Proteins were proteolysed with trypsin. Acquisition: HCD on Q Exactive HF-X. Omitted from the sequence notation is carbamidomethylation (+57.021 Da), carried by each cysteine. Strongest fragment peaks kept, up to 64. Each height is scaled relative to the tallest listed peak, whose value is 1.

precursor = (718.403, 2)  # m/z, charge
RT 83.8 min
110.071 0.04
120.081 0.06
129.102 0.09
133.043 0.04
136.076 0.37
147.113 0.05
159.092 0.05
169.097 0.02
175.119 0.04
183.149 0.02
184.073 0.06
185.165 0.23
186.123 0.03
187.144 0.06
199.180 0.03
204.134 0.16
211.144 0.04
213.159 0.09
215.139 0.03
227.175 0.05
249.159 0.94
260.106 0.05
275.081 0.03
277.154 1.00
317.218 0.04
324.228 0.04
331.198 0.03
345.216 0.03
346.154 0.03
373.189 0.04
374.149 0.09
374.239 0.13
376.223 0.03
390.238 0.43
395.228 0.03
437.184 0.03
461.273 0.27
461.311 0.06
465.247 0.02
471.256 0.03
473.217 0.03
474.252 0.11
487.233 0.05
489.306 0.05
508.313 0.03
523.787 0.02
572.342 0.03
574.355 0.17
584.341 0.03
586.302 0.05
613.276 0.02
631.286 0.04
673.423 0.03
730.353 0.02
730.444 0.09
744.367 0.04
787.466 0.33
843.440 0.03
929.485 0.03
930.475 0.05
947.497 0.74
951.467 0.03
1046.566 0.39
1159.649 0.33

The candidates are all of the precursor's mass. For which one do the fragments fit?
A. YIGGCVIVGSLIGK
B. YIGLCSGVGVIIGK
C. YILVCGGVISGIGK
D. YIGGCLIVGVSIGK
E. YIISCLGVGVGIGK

Selected: C, YILVCGGVISGIGK. For the b and y ions, the match counts are 7 for A, 5 for B, 17 for C, 5 for D and 9 for E.

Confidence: 0.99
Assigned peaks: y1-H2O at 129.102, imm(C(cam)) at 133.043, imm(Y) at 136.076, y1 at 147.113, internal LV-CO at 185.165, y2-H2O at 186.123, internal IL-CO at 199.180, y2 at 204.134, internal LV at 213.159, internal IL at 227.175, a2 at 249.159, internal VC at 260.106, internal CGG at 275.081, b2 at 277.154, y3 at 317.218, internal LVC at 373.189, internal VCGG at 374.149, y4 at 374.239, b3 at 390.238, y5 at 461.273, a4 at 461.311, y10-H2O 2+ at 465.247, y10 2+ at 474.252, b4 at 489.306, y11 2+ at 523.787, y6 at 574.355, y7 at 673.423, y8 at 730.444, y9 at 787.466, y10-H2O at 929.485, y10-NH3 at 930.475, y10 at 947.497, y11 at 1046.566, y12 at 1159.649